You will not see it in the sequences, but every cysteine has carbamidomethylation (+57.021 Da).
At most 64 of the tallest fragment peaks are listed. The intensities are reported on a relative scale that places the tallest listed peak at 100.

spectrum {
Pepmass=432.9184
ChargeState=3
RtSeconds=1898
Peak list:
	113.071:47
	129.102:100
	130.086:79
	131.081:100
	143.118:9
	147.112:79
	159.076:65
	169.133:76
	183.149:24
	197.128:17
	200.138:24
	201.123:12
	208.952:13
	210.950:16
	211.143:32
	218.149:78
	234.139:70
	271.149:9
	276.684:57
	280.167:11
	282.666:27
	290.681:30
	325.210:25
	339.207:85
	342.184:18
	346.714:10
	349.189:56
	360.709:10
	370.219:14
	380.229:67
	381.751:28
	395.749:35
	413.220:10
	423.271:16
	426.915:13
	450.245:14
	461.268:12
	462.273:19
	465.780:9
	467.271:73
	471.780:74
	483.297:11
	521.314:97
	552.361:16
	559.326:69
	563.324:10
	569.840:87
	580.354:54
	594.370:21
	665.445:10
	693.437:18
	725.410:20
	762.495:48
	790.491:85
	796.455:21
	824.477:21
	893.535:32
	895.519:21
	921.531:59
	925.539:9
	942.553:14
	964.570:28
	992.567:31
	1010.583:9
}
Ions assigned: 147.112 (y1 +K); 218.149 (y2 +A); 349.189 (y3 +M); 462.273 (y4 +I); 559.326 (y5 +P); 280.167 (y5++); 942.553 (y8 +NRI); 471.780 (y8++); 521.314 (y9++ +V); 569.840 (y10++ +P); 380.229 (y10+++); 159.076 (b2 +GT); 129.102 (y1-H2O); 130.086 (y1-NH3); 200.138 (y2-H2O); 201.123 (y2-NH3); 360.709 (b7-H2O++); 465.780 (b9-H2O++); 131.081 (a2); 426.915 (precursor-H2O+++); 342.184 (PIM internal); 370.219 (VNR internal); 413.220 (PIMA internal); 467.271 (PVNR internal); 580.354 (PVNRI internal)
Ranked matches:
#1 GTPVNRIPIMAK: 99%
Modifications: none
Mass error: -3.9 ppm
Explained intensity: 52%
Protein's organism: Homo sapiens
Precursor neutral mass: 1295.733 Da
Order taken from the database: G1-T2, N5-I7

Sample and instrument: The sample was sourced from Homo sapiens. Digestion was done with trypsin. Ions fragmented via HCD.